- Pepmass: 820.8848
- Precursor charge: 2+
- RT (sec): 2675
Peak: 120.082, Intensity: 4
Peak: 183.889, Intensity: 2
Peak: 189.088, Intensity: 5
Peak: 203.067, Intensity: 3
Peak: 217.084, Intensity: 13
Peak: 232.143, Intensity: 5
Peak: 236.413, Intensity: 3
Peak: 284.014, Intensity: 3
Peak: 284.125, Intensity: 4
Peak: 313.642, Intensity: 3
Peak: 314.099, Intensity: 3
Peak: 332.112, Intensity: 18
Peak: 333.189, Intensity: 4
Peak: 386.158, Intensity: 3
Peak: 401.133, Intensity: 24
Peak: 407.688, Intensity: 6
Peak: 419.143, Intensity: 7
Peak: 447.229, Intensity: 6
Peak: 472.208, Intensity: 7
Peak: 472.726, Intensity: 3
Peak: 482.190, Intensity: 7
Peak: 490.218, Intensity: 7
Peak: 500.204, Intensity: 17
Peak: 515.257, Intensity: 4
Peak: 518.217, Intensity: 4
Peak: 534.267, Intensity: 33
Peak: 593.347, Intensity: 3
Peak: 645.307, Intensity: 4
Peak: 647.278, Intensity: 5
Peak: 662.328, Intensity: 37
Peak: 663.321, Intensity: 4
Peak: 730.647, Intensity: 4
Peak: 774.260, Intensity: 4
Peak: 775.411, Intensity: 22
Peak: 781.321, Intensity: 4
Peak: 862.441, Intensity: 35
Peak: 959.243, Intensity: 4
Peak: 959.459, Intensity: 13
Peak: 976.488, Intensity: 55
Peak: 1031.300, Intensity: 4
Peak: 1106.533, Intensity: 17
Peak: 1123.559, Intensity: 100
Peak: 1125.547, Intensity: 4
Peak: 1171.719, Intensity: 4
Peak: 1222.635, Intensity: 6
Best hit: SQ[+0.9840]DSVFNSIQSNTGR
Posterior probability: 99%
Chemical formula: C66H105N21O28
Precursor error: +6.9 ppm
Bonds covered: 12 of 14
Protein: Spermatogenesis-associated protein 22 (SPATA22, Q8NHS9)
Precursor neutral mass: 1639.755 Da
Explained peaks: y10 1123.559, y9 976.488, y6 662.328, y8 862.441, y5 534.267, b4-18 401.133, y7 775.411, b3 332.112, y10-17 1106.533, b5-18 500.204, b2 217.084, y9-17 959.459, b4 419.143, a5 490.218, y4 447.229, y11 1222.635, b6-18 647.278, a2 189.088, y2 232.143, b5 518.217, Imm-F 120.082, y6-17 645.307, y3 333.189, internal DS 203.067, b3-18 314.099

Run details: The sample material stems from Homo sapiens. Proteolysis: trypsin. The method of fragmentation was HCD.